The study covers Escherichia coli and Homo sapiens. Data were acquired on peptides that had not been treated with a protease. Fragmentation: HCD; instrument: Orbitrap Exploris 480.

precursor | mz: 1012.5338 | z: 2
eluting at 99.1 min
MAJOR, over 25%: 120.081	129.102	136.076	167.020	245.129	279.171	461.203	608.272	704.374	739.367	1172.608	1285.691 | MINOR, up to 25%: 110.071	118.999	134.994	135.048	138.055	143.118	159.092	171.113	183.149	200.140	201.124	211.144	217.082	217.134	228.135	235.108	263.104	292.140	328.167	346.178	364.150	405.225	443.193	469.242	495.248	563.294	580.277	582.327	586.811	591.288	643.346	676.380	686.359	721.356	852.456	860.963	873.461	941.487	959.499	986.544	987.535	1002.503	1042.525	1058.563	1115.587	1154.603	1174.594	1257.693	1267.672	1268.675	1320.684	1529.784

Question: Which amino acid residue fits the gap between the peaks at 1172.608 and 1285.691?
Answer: Gap 113.083: leucine or isoleucine (L/I), residue mass 113.084.

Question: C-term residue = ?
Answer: Leucine or isoleucine, L/I.

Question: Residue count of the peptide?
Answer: It contains 19 residues.

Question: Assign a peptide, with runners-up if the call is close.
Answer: GIEPGHIPGTVNIPFTDFL
Chance of being right: 90%
Close rivals: none

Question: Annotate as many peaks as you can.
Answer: 279.17 [y2+], 495.25 [y4+], 739.37 [y6+], 852.46 [y7+], 1320.68 [y12+], 171.11 [b2+], 591.29 [b6+], 704.37 [b7+], 959.50 [b10+], 1058.56 [b11+], 1172.61 [b12+], 586.81 [b12++], 1285.69 [b13+], 643.35 [b13++], 721.36 [y6-H2O+], 686.36 [b7-H2O+], 941.49 [b10-H2O+], 1154.60 [b12-H2O+], 1267.67 [b13-H2O+], 1268.68 [b13-NH3+], 143.12 [a2+], 563.29 [a6+], 676.38 [a7+], 1257.69 [a13+], 183.15 [int IP-CO], 200.14 [int NI-CO], 201.12 [int TV], 211.14 [int IP], 217.08 [int TD], 217.13 [int PF-CO], 228.14 [int NI], 235.11 [int DF-CO], 245.13 [int PF], 263.10 [int DF], 292.14 [int PGH], 328.17 [int PFT-H2O], 346.18 [int PFT], 364.15 [int FTD], 405.23 [int PGHI], 461.20 [int PFTD], 469.24 [int PGTVN], 582.33 [int PGTVNI], 608.27 [int PFTDF], 110.07 [H immonium], 120.08 [F immonium]

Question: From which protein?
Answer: 3-mercaptopyruvate sulfurtransferase (MPST, P25325, Homo sapiens), residues 199 to 217.

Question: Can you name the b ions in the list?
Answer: b2, b6, b7, b10, b11, b12 and b13.

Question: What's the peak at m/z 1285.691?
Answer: The ion observed at m/z 1285.691 is b13+. It represents the first 13 residues (GIEPGHIPGTVNI), charge 1+.